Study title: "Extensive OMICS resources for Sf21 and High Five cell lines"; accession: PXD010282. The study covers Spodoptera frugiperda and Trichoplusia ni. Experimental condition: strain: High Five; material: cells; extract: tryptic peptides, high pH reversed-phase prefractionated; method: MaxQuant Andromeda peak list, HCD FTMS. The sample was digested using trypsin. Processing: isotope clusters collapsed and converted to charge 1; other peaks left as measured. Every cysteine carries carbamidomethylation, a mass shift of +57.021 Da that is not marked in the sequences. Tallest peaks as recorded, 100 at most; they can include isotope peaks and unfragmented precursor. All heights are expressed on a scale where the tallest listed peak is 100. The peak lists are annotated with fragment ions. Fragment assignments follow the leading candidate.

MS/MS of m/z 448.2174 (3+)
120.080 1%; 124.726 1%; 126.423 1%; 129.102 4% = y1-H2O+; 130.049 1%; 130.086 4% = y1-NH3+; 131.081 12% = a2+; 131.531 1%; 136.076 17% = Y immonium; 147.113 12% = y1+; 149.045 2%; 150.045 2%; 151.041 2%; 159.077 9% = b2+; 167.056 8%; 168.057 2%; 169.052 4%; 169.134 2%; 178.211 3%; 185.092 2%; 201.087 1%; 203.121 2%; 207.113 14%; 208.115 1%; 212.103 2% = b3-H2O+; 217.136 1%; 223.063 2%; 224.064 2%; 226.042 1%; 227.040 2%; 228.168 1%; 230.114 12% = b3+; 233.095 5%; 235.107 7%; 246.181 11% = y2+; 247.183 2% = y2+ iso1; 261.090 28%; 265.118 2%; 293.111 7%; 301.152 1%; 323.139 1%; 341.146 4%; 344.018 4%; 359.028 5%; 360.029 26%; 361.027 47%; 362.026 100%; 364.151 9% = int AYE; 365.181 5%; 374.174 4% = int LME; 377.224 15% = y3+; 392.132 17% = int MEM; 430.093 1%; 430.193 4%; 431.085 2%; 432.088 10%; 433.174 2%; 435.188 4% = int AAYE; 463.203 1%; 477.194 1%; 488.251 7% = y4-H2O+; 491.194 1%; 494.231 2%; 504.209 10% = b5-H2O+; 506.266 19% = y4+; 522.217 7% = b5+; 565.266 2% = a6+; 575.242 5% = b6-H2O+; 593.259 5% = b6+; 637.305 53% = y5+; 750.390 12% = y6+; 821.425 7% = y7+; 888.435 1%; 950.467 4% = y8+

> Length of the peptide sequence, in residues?
The peptide has 12 residues.

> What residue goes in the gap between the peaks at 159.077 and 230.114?
Spacing 71.037 -> alanine (A), residue mass 71.037.

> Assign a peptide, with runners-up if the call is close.
SAAYEALMEMVK (0.99)

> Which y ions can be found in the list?
y1, y2, y3, y4, y5, y6, y7 and y8.